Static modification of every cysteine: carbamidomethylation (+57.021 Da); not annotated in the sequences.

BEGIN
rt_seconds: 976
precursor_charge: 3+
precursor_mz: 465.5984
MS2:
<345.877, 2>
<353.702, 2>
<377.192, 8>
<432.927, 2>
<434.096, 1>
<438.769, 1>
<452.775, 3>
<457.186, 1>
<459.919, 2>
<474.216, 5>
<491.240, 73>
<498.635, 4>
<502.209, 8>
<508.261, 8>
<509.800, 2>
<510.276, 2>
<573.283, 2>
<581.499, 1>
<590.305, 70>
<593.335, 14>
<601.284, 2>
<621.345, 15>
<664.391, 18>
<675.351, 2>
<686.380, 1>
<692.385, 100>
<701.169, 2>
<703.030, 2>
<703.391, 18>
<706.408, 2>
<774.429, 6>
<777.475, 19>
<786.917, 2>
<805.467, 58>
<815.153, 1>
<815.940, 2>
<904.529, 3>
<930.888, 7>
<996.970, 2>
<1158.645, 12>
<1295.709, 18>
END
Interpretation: VHRDLAIVNAMR (prob. 0.99)
Calculated mass: 1393.7612 Da
Precursor mass error: +8.7 ppm
Bond coverage: 8 of 11
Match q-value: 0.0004
From protein: Alpha-amylase (Poli38472_006829, A0A8K1FDE6)
Protein positions: 722-733
Stretches of unproven order: R3-D4, A10-R12
Ions assigned:
ion	m/z
b6	692.385
y4	491.240
y5	590.305
b7	805.467
a7	777.475
y6	703.391
a6	664.391
y11	1295.709
b5	621.345
y10	1158.645
y3	377.192
b4	508.261
y7	774.429
y4-17	474.216
b8	904.529
b8^2	452.775
y5-17	573.283
b6-17	675.351
precursor-17^3	459.919
b9^2	509.800

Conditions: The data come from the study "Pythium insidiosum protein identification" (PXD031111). Species: Pythium sp. PV So7. Experimental condition: strain: Pi-S; material: cell-free culture filtrate; medium: Sabouraud dextrose broth; time: 7 days; treatment: 37 °C (body temperature). Proteins were cut into peptides with trypsin. The peptides were measured on Bruker Daltonics micrOTOF series.